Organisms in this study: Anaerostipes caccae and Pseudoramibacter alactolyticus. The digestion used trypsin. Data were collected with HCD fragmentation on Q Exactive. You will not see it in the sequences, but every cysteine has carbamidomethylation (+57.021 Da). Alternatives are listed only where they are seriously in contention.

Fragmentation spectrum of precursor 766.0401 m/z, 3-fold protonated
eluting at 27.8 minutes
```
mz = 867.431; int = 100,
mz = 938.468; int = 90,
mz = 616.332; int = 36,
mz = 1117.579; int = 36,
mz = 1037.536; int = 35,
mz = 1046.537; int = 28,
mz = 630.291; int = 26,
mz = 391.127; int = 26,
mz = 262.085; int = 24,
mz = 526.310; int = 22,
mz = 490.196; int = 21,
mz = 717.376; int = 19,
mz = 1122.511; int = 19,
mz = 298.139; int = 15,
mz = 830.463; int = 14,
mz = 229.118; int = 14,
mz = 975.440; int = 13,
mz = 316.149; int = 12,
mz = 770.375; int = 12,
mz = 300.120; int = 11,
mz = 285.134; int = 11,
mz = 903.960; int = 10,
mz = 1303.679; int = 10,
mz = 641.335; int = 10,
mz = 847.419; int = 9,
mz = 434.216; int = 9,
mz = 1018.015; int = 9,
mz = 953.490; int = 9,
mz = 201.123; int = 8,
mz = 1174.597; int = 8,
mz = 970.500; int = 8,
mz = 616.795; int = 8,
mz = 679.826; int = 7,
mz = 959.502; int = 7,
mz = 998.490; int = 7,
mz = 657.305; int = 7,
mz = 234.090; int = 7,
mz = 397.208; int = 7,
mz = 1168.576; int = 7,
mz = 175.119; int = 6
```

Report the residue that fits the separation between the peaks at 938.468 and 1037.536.
A difference of 99.068 is observed; it matches valine (V), residue mass 99.068.

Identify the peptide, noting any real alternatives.
TCEVIKEDFHVAPEDIHTR
ID confidence: very strong

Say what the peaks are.
y1 +R 175.12
y4 +IHT 526.31
y5 +D 641.34
y6 +E 770.38
y7 +P 867.43
y7^2+ 434.22
y8 +A 938.47
y9 +V 1037.54
y10 +H 1174.60
y14^2+ 847.42
y15^2+ +I 903.96
y16^2+ +V 953.49
y17^2+ +E 1018.02
b2 +TC 262.09
b3 +E 391.13
b4 +V 490.20
b8 975.44
b9 +F 1122.51
b10^2+ +H 630.29
b11^2+ +V 679.83
a2 234.09
int EV-CO 201.12
int EV 229.12
int FH 285.13
int APE 298.14
int VAPE 397.21